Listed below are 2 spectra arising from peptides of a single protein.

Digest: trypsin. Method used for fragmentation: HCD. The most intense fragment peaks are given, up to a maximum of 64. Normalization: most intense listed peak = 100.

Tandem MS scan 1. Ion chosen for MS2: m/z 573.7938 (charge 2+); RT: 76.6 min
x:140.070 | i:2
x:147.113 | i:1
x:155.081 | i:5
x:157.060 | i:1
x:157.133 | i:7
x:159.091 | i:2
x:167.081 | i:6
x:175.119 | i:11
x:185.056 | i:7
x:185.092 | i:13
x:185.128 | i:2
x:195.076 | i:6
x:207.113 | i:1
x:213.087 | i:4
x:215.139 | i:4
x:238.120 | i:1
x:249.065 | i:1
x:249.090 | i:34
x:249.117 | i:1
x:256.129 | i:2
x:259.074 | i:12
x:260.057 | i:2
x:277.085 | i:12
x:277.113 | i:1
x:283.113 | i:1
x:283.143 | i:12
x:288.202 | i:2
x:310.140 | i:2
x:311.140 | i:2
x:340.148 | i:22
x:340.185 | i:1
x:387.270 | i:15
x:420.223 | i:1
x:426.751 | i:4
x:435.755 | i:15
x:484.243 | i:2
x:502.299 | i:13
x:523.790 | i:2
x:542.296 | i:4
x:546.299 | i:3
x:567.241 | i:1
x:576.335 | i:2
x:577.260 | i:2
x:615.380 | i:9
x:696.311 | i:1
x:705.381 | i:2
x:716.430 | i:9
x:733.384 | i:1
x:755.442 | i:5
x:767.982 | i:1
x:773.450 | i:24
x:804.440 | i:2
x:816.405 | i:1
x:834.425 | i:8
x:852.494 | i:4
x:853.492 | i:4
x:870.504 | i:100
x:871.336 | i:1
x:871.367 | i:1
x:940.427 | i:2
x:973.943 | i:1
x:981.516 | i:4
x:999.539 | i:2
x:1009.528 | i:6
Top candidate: M[+15.9949]EPGTIDVIR
Probability: 99%
Ions assigned: 155.081 int PG, 175.119 y1, 213.087 b2-CH4SO, 215.139 int TI, 238.120 int PGT-H2O, 249.090 a2, 256.129 int PGT, 259.074 b2-H2O, 277.085 b2, 288.202 y2, 310.140 b3-CH4SO, 387.270 y3, 426.751 y8-H2O^2+, 435.755 y8^2+, 484.243 int PGTID, 502.299 y4, 615.380 y5, 716.430 y6, 755.442 y7-H2O, 773.450 y7, 852.494 y8-H2O, 870.504 y8, 999.539 y9

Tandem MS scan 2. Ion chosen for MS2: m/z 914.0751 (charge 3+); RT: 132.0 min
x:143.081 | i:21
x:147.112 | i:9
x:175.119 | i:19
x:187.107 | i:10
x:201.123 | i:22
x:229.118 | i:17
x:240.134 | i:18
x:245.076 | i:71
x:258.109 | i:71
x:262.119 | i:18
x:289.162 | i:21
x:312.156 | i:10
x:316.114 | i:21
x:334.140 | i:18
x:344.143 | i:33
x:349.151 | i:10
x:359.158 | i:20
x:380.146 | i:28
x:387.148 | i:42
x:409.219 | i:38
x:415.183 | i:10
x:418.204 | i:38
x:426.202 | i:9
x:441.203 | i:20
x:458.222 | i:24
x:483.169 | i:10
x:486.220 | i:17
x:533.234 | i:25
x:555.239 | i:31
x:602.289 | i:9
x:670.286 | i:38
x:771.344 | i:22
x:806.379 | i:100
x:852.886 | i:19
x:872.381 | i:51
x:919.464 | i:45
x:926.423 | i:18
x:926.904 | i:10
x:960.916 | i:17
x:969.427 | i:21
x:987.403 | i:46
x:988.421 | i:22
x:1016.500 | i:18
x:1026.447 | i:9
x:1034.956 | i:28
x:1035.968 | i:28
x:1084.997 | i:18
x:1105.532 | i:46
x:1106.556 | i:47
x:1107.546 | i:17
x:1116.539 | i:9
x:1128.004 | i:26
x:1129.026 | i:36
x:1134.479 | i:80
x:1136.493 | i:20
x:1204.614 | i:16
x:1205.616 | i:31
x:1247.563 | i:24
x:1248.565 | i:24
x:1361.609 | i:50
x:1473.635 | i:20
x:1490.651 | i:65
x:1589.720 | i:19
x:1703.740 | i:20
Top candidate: AADEVSVMSFNVENLFDTTHDENR
Probability: 99%
Ions assigned: 143.081 b2, 175.119 y1, 187.107 int VS, 201.123 int EV-CO, 229.118 int EV, 245.076 int DE, 258.109 b3, 262.119 int FN, 289.162 y2, 316.114 int ADE, 344.143 int DEV, 349.151 int SFN, 359.158 a4, 387.148 b4, 415.183 int ADEV, 418.204 y3, 458.222 a5, 486.220 b5, 533.234 y4, 555.239 b6-H2O, 670.286 y5, 771.344 y6, 872.381 y7, 960.916 y16-NH3^2+, 969.427 y16^2+, 987.403 y8, 1026.447 y17-NH3^2+, 1034.956 y17^2+, 1128.004 y19^2+, 1134.479 y9, 1247.563 y10, 1248.565 y10 iso1, 1361.609 y11, 1473.635 y12-NH3, 1490.651 y12, 1589.720 y13, 1703.740 y14

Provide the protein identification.
Endonuclease/exonuclease/phosphatase domain-containing protein (B9G79_07425, A0A1Z3N7I2, Bdellovibrio bacteriovorus).

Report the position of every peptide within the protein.
AADEVSVMSFNVENLFDTTHDENR (37-60), MEPGTIDVIR (322-331).

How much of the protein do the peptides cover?
They account for 34 of the protein's 395 residues (9%).